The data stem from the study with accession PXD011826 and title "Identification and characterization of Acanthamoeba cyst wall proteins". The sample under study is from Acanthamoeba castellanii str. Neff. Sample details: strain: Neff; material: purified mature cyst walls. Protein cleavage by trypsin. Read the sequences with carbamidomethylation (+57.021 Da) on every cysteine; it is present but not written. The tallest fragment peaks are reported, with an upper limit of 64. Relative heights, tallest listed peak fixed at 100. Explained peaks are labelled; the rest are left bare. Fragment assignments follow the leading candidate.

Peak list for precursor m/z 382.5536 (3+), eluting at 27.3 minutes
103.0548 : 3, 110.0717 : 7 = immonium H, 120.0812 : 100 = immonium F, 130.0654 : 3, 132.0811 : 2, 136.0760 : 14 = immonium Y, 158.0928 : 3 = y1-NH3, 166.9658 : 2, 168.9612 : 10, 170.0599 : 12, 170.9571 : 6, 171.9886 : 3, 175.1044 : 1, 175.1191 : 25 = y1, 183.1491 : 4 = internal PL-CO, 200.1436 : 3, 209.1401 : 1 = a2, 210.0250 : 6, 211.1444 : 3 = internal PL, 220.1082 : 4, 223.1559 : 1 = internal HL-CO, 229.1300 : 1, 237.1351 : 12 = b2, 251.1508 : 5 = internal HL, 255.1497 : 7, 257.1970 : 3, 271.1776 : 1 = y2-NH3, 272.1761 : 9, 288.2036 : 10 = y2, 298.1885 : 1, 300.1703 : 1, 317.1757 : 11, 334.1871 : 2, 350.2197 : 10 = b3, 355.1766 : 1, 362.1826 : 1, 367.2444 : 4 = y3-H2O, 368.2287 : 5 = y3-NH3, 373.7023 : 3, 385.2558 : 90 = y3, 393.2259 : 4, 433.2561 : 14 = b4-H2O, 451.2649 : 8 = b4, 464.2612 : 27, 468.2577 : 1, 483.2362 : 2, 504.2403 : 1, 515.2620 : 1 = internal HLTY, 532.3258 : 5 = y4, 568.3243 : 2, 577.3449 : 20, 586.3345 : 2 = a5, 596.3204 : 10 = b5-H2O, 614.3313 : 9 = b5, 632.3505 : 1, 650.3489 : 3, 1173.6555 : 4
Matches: {"VHLTYFPLR": 0.99}
Elemental formula: C56H84N14O12 | Precursor mass error: -0.3 ppm | Intensity explained: 68% | Bond coverage: 7 of 8 | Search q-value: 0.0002 | Source protein: Glutathione Stransferase, C-terminal domain containing protein (ACA1_174170, L8HHR9) | Location: 7-15 | Residues the ladder does not order: V1-H2